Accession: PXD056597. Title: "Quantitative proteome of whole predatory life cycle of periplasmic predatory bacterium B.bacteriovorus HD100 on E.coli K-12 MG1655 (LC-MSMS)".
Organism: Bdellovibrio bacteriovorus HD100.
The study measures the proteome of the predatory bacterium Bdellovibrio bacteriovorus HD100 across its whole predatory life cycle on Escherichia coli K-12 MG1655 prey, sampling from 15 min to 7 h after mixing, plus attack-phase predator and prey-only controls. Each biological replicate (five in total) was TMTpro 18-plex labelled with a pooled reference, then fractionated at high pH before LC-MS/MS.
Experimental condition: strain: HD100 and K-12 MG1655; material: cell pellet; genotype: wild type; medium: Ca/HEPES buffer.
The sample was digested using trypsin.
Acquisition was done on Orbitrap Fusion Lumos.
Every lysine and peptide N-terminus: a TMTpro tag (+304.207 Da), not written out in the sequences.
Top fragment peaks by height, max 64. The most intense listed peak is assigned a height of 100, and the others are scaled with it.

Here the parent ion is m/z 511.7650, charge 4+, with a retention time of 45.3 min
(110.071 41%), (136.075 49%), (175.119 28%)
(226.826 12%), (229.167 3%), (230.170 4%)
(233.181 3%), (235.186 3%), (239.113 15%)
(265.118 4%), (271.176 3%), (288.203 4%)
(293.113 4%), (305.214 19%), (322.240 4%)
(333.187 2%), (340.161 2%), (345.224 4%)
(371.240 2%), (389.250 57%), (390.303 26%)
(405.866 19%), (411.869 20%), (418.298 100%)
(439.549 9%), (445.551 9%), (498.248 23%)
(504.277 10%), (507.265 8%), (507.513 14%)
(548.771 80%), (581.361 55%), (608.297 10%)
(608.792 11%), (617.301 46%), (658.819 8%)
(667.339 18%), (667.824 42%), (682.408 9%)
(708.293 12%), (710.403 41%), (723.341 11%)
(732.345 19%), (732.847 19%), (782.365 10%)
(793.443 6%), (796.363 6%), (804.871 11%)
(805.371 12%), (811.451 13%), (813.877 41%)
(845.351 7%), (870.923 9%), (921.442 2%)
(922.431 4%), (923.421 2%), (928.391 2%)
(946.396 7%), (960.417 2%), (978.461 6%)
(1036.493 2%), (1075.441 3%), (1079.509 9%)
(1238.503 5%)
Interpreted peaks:
| m/z | ion |
|---|---|
| 418.30 | b(1)+ |
| 548.77 | y(9)++ |
| 389.25 | y(3)+ |
| 581.36 | b(2)+ |
| 136.08 | imm(Y) |
| 617.30 | y(10)++ |
| 667.82 | y(11)++ |
| 710.40 | b(3)+ |
| 813.88 | y(13)++ |
| 110.07 | imm(H) |
| 175.12 | y(1)+ |
| 390.30 | a(1)+ |
| 498.25 | y(8)++ |
| 411.87 | y(10)+++ |
| 732.85 | y(12)++ M+1 |
| 732.35 | y(12)++ |
| 305.21 | cleaved tag |
| 667.34 | y(5)+ |
| 239.11 | internal TH |
| 507.51 | parent-NH3++++ |
| 811.45 | b(4)+ |
| 805.37 | y(13)-NH3++ |
| 804.87 | y(13)-H2O++ |
| 608.79 | y(10)-NH3++ |
| 723.34 | y(12)-H2O++ |
| 782.37 | y(6)+ |
| 608.30 | y(10)-H2O++ |
| 504.28 | y(4)+ |
| 445.55 | y(11)+++ |
| 682.41 | a(3)+ |
| 1079.51 | y(9)-NH3+ |
| 507.27 | parent-H2O++++ |
| 658.82 | y(11)-H2O++ |
| 978.46 | y(8)-NH3+ |
| 793.44 | b(4)-H2O+ |
| 265.12 | internal YE-CO |
| 293.11 | internal YE |
| 288.20 | y(2)+ |
| 271.18 | y(2)-NH3+ |
| 340.16 | internal THT |
| 371.24 | y(3)-H2O+ |
| 921.44 | y(7)-NH3+ |
Candidate peptides:
1) IYETHTGRDYDTLR (confident, 99%)
Formula: C83[13C]7H139N23[15N]2O29
Share of listed intensity explained: 88%
Bonds covered: 12 of 13
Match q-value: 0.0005
Protein: ATP-dependent Clp protease proteolytic subunit (clpP, Q6MH11)
Position in protein: 167-180
Protein's organism: Bdellovibrio bacteriovorus
Residues the ladder does not order: G7-R8